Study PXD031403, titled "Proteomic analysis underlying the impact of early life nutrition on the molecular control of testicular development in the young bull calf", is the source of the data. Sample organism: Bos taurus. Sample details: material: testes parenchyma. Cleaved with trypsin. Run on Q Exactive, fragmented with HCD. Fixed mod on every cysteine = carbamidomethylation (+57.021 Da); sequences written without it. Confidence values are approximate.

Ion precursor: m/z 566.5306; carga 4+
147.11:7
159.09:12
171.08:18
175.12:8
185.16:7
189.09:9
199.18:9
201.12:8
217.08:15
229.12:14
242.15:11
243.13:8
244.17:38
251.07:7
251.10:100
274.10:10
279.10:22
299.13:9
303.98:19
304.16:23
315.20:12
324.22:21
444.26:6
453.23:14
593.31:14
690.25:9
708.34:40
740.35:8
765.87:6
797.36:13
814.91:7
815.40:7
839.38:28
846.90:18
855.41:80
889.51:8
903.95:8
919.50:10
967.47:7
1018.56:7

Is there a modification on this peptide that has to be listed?
Yes, this peptide has oxidation on M10.

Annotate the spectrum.
175.12 → y1
304.16 → y2
839.38 → y6
967.47 → y7
740.35 → y11++
797.36 → y12++
846.90 → y13++
217.08 → b2
274.10 → b3
189.09 → a2
242.15 → GAL internal
159.09 → imm W

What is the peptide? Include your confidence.
TDGALLVNAM(+15.99)FFKPHWDER
Assignment confidence: firm
Looks chimeric with: DYFDMFAPK [z=2] - y1 147.11, y2 244.17, b2 279.10, y3 315.20, y5 593.31, y6 708.34, y7 855.41